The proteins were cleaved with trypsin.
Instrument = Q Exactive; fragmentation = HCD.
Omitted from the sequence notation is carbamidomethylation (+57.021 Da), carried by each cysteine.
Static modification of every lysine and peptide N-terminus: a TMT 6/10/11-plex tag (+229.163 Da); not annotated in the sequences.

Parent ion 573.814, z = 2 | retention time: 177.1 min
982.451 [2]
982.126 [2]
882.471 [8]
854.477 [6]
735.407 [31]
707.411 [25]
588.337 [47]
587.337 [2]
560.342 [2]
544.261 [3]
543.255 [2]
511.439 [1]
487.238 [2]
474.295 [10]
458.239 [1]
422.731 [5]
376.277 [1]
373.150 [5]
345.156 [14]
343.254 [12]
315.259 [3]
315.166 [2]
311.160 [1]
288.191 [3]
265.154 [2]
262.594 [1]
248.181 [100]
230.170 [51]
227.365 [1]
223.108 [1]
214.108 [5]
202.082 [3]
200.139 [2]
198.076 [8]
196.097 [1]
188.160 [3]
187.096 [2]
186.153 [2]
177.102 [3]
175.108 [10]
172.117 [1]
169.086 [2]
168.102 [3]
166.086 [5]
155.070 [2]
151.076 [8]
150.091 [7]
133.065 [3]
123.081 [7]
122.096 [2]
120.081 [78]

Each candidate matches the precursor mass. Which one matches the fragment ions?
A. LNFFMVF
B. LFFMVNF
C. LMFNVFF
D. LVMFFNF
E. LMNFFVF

Final answer: E, LMNFFVF. Matched b and y ions stand at 5 for A, 2 for B, 4 for C, 2 for D and 7 for E.

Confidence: 98%
Fragment ions: 166.09 y1, 265.15 y2, 343.25 b1, 474.30 b2, 588.34 b3, 735.41 b4, 882.47 b5, 315.26 a1, 560.34 a3, 707.41 a4, 854.48 a5, 120.08 immonium F, 230.17 cleaved tag